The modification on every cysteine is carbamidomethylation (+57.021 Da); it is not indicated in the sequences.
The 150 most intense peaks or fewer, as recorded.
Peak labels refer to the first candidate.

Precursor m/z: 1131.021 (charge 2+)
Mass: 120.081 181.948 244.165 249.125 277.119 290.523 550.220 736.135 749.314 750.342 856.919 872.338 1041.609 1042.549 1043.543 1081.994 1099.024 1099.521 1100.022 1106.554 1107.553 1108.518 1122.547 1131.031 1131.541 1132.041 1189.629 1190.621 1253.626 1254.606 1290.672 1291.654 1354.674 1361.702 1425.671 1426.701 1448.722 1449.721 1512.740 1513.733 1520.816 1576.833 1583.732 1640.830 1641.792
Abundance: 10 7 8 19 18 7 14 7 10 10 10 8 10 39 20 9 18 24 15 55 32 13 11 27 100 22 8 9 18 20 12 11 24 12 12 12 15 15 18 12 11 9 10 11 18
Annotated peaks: 1106.554 (y_9) | 1253.626 (y_10 +F) | 1354.674 (y_11 +T) | 1512.740 (y_13 +SA) | 277.119 (b_2 +FE) | 550.220 (b_5 +TGD) | 749.314 (b_8 +AGA) | 1042.549 (y_9-CH4SO) | 1189.629 (y_10-CH4SO) | 1290.672 (y_11-CH4SO) | 1361.702 (y_12-CH4SO) | 249.125 (a_2) | 1099.024 (prec-CH4SO++) | 1131.031 (prec++) | 120.081 (Imm-F) | 1043.543 (y_9-CH4SO isotope) | 1099.521 (prec-CH4SO++ isotope) | 1100.022 (prec-CH4SO++ 2nd isotope) | 1107.553 (y_9 isotope) | 1513.733 (y_13 isotope)
Candidate: FETGDAGASATFPM(ox)QCSALRK
P(correct): 90%
Calculated mass: 2260.0253 Da
Bonds covered: 6 of 20
Termini: one end was not made by the enzyme
Order not fixed by the main ion series: F1-E2, T3-D5, A6-A8, S9-A10, P13-K21

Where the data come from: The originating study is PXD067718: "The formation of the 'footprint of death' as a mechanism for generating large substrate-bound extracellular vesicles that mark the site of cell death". This sample is of Homo sapiens origin. Recorded for this sample: strain: A431; treatment: BH3-mimetic cocktail (ABT-737 plus S63845); dose: 2.5 µM ABT-737, 0.5 µM S63845. Digestion of the proteins employed trypsin. Acquired on Orbitrap Eclipse with HCD.